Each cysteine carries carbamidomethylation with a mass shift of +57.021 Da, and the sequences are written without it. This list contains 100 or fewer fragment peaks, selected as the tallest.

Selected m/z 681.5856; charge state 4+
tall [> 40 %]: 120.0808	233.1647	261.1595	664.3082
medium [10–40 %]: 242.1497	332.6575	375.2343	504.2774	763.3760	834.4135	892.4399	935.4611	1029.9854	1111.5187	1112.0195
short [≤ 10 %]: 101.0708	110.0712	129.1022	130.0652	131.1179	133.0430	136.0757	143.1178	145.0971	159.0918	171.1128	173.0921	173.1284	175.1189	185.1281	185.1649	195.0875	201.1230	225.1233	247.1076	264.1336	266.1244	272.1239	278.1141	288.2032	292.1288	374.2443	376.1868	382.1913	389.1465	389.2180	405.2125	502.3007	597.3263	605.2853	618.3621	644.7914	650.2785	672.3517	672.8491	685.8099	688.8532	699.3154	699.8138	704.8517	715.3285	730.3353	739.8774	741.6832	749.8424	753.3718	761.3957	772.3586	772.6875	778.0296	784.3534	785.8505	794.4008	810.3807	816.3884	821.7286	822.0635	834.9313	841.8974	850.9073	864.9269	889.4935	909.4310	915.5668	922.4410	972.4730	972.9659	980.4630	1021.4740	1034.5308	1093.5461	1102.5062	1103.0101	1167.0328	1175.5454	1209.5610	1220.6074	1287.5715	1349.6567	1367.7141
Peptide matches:
- IFIQYNTDGGHKEWVTAVCESIR: 0.99
Theoretical neutral mass: 2722.3173 Da
Share of listed intensity explained: 79%
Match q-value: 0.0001
What each peak is: 233.1647: a2, 664.3082: y5, 261.1595: b2, 120.0808: immonium F, 935.4611: y8, 763.3760: y6, 1112.0195: y19^2+i, 834.4135: y7, 242.1497: IQ internal, 504.2774: y4, 1111.5187: y19^2, 375.2343: y3, 332.6575: y5^2, 1029.9854: y18^2, 175.1189: y1, 972.9659: y17^2, 136.0757: immonium Y, 159.0918: immonium W, 1034.5308: y9, 195.0875: GH internal, 864.9269: y15^2, 101.0708: immonium Q, 1103.0101: y19-NH3^2, 922.4410: y16^2, 374.2443: b3, 389.2180: FIQ internal, 1209.5610: b21-H2O^2, 382.1913: y6^2, 173.0921: TA internal, 822.0635: y21^3+i, 1220.6074: y10, 1175.5454: y20^2, 761.3957: b6-H2O, 133.0430: immonium C(cam), 145.0971: TA-CO internal, 264.1336: QY-CO internal, 1167.0328: y20-NH3^2, 110.0712: immonium H, 1349.6567: y11, 201.1230: VT internal, 143.1178: AV-CO internal, 405.2125: IQY internal, 173.1284: VT-CO internal, 292.1288: QY internal, 278.1141: YN internal, 502.3007: b4, 288.2032: y2, 171.1128: AV internal, 1021.4740: y18-NH3^2, 821.7286: y21^3, 389.1465: VCE internal, 1102.5062: y19-H2O^2, 972.4730: b17-NH3^2

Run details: The proteins underwent trypsin digestion. Measured on Orbitrap Exploris 480 (HCD).